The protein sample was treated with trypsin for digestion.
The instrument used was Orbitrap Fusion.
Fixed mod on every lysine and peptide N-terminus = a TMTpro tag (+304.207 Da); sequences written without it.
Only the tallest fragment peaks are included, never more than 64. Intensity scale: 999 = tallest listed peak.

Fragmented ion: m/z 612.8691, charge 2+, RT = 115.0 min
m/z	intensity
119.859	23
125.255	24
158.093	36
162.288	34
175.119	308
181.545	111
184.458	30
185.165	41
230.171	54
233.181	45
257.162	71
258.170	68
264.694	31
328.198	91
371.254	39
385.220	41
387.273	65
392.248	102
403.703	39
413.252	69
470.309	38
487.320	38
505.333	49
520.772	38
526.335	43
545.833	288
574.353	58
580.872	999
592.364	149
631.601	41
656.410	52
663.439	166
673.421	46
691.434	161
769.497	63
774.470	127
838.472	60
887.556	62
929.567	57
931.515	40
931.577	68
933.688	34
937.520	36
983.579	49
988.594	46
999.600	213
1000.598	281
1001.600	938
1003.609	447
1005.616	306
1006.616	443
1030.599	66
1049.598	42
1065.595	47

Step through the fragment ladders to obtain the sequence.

Since the precursor at m/z 612.8691 has charge 2+, its neutral mass is 1223.724 Da.

The b series is read from the N-terminus and starts from a proton (1.007):
b1 392.248: +391.241 = S with the terminal +304.21
b2 505.333: +113.085 = L/I
b3 592.364: +87.031 = S
b4 691.434: +99.070 = V
b5 838.472: +147.038 = M(+15.99)
From the last b ion up to MH+ less water: 368.25 = a gap that this step does not resolve

From these steps alone: SLSVM(ox)[368.25 Da]. L = Leu or Ile.

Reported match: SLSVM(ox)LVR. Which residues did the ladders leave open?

368.25: LVR, 368.254 by calculation
The whole peptide comes to 1223.723 Da, against 1223.724 measured.

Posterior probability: 0.99
Interpreted peaks: 175.119 y1 | 387.273 y3 | 392.248 b1 | 505.333 b2 | 592.364 b3 | 691.434 b4 | 838.472 b5 | 158.093 y1-NH3 | 257.162 y2-NH3 | 470.309 y4-CH4SO | 656.410 y6-CH4SO | 769.497 y7-CH4SO | 487.320 b2-H2O | 574.353 b3-H2O | 673.421 b4-H2O | 774.470 b5-CH4SO | 887.556 b6-CH4SO | 663.439 a4 | 580.872 p-CH4SO²⁺